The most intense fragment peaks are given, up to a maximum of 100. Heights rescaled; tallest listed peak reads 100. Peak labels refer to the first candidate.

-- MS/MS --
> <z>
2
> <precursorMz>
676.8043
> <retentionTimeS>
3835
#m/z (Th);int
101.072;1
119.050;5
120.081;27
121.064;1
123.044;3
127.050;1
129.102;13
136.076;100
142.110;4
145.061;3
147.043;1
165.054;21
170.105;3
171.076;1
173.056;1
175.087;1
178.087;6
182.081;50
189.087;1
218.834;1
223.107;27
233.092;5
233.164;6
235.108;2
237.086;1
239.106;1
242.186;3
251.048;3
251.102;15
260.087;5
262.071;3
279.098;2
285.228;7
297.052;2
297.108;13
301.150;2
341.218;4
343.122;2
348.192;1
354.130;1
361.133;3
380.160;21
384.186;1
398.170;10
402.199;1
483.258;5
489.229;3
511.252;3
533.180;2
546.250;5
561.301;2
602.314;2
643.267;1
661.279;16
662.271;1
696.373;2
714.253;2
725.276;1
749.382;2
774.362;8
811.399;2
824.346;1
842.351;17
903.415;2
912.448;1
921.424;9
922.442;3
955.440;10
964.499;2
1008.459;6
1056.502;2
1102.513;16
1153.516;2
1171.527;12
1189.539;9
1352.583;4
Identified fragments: [(120.081, "immonium F"), (127.050, "int SG-H2O"), (136.076, "immonium Y"), (145.061, "int SG"), (171.076, "int TS-H2O"), (173.056, "int GD"), (182.081, "y1+"), (189.087, "int TS"), (223.107, "a2+"), (233.092, "b2-H2O+"), (235.108, "int SF"), (242.186, "int IK"), (251.102, "b2+"), (260.087, "int SGD"), (279.098, "y2-H2O+"), (297.108, "y2+"), (301.150, "int KGD"), (348.192, "int SFI"), (354.130, "y3+"), (361.133, "int GDTS"), (380.160, "b3-H2O+"), (398.170, "b3+"), (402.199, "int KGDT"), (483.258, "a4+"), (511.252, "b4+"), (696.373, "b6+"), (714.253, "y7+"), (811.399, "b7+"), (824.346, "y8-H2O+"), (842.351, "y8+"), (912.448, "b8+"), (955.440, "y9+"), (1056.502, "b10+"), (1102.513, "y10+"), (1153.516, "b11-H2O+"), (1171.527, "b11+"), (1189.539, "y11+")]
What it could be:
1. YSFIKGDTSGDY, 0.99
Modifications: none
Formula: C61H85N13O22
Calculated mass: 1351.5932 Da
Precursor mass error: +0.6 ppm
Cleavages seen: 11 of 11
Protein: Annexin A4 (ANXA4, P09525)
Location: 296-307
Precursor neutral mass: 1351.594 Da

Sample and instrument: The sample analysed here came from Homo sapiens. Conditions of this sample: extract: MHC class I immunoprecipitated peptides. The peptides were not produced by a protease digestion step. Recorded on orbitrap.